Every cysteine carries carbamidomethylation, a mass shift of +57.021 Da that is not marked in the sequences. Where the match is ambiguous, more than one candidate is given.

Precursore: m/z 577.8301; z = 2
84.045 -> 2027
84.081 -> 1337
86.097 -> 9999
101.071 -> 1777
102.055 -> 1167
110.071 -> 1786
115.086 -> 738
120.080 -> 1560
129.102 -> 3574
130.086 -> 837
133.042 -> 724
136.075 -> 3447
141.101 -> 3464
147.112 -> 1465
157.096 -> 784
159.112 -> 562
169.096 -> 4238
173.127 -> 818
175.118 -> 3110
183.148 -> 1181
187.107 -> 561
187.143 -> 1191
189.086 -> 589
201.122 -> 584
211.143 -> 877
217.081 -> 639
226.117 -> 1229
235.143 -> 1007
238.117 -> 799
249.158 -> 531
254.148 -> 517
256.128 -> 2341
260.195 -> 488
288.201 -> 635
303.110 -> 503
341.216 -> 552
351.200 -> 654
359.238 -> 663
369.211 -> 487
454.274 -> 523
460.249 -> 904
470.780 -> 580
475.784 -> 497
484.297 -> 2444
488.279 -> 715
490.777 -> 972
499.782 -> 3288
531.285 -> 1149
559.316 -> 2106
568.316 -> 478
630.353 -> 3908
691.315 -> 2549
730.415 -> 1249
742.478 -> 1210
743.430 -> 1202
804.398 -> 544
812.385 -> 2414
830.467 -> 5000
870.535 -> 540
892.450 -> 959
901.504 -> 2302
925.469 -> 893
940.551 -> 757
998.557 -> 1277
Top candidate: GVPASLAAEALR
Confidence in the match: 99%
Theoretical neutral mass: 1153.6455 Da
Error: +0.1 ppm
Cleavages seen: 10 of 11
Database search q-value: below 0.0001
Protein: Dimethylarginine dimethylaminohydrolase 1 (DDAH1, A0A671Y2H0)
Taxon: Sparus aurata
Precursor neutral mass: 1153.646 Da
Order not fixed by the main ion series: G1-V2
Explained peaks:
175.118: y1
288.201: y2
359.238: y3
488.279: y4
559.316: y5
630.353: y6
743.430: y7
830.467: y8
901.504: y9
998.557: y10
499.782: y10^2
157.096: b2
254.148: b3
490.777: y10-18^2
129.102: a2
141.101: int. PA-28
169.096: int. PA
173.127: int. SL-28
201.122: int. SL
238.117: int. PAS-18
256.128: int. PAS
369.211: int. PASL
84.045: imm E-18
86.097: imm L/I
102.055: imm E

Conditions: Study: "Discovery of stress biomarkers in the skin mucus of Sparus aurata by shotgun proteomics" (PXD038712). Taxon: Sparus aurata. Sample details: material: skin mucus; treatment: hypoxia. Digested with trypsin. MS used: Q Exactive.